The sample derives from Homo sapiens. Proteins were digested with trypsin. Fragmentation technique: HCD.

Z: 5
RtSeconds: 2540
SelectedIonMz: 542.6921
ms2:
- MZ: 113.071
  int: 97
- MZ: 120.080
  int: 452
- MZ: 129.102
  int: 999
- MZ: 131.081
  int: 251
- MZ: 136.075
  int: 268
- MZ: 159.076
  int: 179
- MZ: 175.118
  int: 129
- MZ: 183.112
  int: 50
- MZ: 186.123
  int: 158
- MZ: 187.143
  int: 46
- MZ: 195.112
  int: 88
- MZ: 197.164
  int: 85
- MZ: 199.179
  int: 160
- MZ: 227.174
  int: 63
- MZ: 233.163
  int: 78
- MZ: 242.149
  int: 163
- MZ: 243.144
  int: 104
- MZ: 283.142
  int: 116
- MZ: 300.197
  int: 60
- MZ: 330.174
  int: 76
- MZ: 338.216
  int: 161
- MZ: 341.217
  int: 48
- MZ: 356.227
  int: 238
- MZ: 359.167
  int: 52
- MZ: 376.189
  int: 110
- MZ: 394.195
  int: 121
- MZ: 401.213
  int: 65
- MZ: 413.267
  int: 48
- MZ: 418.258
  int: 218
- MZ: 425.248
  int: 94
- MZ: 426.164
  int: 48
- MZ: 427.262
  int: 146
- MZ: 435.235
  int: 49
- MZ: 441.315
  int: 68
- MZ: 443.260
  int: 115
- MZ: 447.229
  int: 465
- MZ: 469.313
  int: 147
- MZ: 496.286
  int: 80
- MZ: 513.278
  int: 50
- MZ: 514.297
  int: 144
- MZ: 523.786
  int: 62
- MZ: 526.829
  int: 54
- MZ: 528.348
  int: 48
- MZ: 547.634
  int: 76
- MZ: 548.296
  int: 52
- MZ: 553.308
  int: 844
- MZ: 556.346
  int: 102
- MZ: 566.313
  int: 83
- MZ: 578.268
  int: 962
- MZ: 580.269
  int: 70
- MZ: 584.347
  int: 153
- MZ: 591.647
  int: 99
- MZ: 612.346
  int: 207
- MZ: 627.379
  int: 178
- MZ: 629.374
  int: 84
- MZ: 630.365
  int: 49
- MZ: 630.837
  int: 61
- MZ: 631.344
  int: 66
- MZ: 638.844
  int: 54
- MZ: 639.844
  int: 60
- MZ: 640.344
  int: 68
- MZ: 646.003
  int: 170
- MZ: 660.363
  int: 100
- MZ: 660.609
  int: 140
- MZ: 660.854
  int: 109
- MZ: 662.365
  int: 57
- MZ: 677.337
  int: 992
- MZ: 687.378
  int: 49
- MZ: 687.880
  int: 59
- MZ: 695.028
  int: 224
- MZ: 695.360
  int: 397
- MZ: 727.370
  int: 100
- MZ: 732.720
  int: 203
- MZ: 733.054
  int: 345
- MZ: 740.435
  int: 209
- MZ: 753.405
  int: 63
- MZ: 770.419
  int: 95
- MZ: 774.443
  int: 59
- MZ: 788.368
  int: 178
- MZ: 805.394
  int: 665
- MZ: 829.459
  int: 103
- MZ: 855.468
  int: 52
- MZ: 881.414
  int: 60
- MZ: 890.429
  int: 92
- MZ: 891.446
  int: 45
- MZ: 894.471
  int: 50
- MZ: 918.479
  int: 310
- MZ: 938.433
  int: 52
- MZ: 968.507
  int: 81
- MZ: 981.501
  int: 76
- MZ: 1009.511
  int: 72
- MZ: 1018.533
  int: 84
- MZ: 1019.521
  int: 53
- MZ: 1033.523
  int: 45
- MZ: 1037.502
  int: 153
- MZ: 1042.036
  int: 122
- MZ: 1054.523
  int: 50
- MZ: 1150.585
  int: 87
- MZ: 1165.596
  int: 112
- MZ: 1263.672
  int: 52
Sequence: ASGGKLIFYDLRGEGVKLQVMANSR
Estimated confidence: very high
PTMs: none
Elemental formula: C119H197N35O35S
Calculated mass: 2708.4432 Da
Error: -7.0 ppm
Intensity explained: 62%
Source protein: Lysine--tRNA ligase (KARS1, Q15046)
Location: 137-161
Labelled peaks: 175.12 y1; 376.19 y3; 447.23 y4; 578.27 y5; 677.34 y6; 805.39 y7; 918.48 y8; 523.79 y9++; 829.46 y15++; 553.31 y15+++; 591.65 y16+++; 968.51 y17++; 646.00 y17+++; 1042.04 y18++; 695.03 y18+++; 732.72 y19+++; 770.42 y20+++; 159.08 b2; 401.21 b5; 514.30 b6; 627.38 b7; 774.44 b8; 359.17 y3-NH3; 788.37 y7-NH3; 394.20 y7-H2O++; 1033.52 y18-NH3++; 496.29 b6-H2O; 131.08 a2; 186.12 int GK; 199.18 int LI-CO; 227.17 int LI; 242.15 int LQ; 243.14 int GGK; 330.17 int SGGK; 341.22 int LQV; 356.23 int GGKL; 426.16 int FYD; 469.31 int VKLQ; 120.08 immonium F; 136.08 immonium Y; 695.36 y18+++ 13C; 733.05 y19+++ 13C